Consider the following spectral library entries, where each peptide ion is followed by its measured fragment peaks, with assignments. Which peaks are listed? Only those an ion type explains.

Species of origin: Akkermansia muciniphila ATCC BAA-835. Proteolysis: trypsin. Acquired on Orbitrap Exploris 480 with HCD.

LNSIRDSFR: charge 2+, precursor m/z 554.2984
112.087|12% "imm. R-NH3"
120.081|13% "imm. F"
158.092|12% "y1-NH3"
175.119|76% "y1"
200.139|11% "a2"
211.108|12% "b2-NH3"
228.134|31% "b2"
297.155|9% "b3-H2O"
315.166|14% "b3"
322.187|7% "y2"
397.220|7% "y6^2+"
409.219|100% "y3"
440.736|16% "y7^2+"
489.244|16% "y8-NH3^2+"
497.758|15% "y8^2+"
524.245|28% "y4"
545.292|46% "p-H2O^2+"
545.787|70% "p-NH3^2+"
584.353|10% "b5"
663.321|40% "y5-NH3"
699.378|86% "b6"
776.402|19% "y6-NH3"
786.410|14% "b7"
863.436|73% "y7-NH3"
905.484|31% "a8"
933.478|39% "b8"
977.480|58% "y8-NH3"
Assignment confidence: confident, 99%

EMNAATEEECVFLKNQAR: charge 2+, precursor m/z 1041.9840
175.119|32% "y1"
186.087|15% "int NA"
246.156|25% "y2"
261.090|14% "b2"
357.122|54% "b3-H2O"
374.213|11% "y3"
375.133|41% "b3"
428.158|31% "b4-H2O"
446.171|33% "b4"
488.257|55% "y4"
499.198|12% "b5-H2O"
500.181|12% "b5-NH3"
517.206|26% "b5"
600.240|13% "b6-H2O"
616.355|46% "y5"
729.438|47% "y6"
733.360|11% "y12^2+"
783.883|28% "y13^2+"
819.398|29% "y14^2+"
854.921|28% "y15^2+"
876.507|74% "y7"
911.944|43% "y16^2+"
975.571|26% "y8"
1032.982|98% "p-H2O^2+"
1078.582|58% "y9"
1207.632|63% "y10"
1336.667|76% "y11"
1465.710|69% "y12"
1566.757|100% "y13"
1637.796|42% "y14"
1708.843|14% "y15"
Assignment confidence: confident, 99%

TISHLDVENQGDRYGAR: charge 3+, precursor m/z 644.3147
101.071|5% "imm. Q"
110.071|56% "imm. H"
175.119|12% "y1"
187.144|53% "a2"
197.104|5% "int SH-CO"
215.139|13% "b2"
225.098|22% "int SH"
311.675|7% "y5^2+"
338.182|7% "int ISH"
411.233|5% "a4"
421.220|6% "b4-H2O"
439.231|8% "b4"
466.242|5% "y4"
518.749|10% "y9^2+"
543.929|42% "y14^3+"
572.940|61% "y15^3+"
583.271|8% "y10^2+"
610.636|8% "y16^3+"
632.806|29% "y11^2+"
638.316|10% "p-H2O^3+"
690.320|66% "y12^2+"
746.861|86% "y13^2+"
815.391|25% "y14^2+"
850.396|9% "y15-NH3^2+"
858.907|100% "y15^2+"
Assignment confidence: confident, 99%